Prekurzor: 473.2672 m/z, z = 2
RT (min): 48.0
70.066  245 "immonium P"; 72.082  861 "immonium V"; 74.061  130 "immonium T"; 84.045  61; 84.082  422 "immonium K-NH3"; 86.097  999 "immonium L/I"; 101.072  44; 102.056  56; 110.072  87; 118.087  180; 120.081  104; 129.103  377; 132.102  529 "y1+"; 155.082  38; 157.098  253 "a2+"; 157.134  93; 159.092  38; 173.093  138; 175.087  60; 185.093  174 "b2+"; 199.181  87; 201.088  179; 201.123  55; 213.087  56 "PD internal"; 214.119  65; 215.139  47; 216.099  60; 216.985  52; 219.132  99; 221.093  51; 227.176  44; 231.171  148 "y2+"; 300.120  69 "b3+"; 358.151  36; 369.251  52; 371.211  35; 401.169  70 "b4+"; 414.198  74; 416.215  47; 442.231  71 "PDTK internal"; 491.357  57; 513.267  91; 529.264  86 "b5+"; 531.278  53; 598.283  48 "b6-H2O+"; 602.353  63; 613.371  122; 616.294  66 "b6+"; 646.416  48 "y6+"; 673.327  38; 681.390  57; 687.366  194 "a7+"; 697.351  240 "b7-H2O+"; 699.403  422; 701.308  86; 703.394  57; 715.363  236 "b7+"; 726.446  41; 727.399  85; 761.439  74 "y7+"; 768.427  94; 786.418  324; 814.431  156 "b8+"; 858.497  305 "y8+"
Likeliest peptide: SPDTKSVVL (prob. 99%)
Error: +2.1 ppm | Explained intensity: 59% | Cleavages seen: 8 of 8 | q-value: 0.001 | Protein: TBC1 domain family member 4 (TBC1D4, O60343) | Position in protein: 370-378 | Residues whose order the peaks leave open: none

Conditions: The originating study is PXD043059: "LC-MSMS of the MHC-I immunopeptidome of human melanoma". The biological source of the sample is Homo sapiens. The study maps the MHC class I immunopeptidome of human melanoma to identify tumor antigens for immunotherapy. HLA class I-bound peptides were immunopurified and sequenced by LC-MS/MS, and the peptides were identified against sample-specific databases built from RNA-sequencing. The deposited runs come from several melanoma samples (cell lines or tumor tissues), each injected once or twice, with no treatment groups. The sample: extract: MHC class I immunoprecipitated peptides. The experiment did not involve protease digestion of the sample. Source instrument: orbitrap.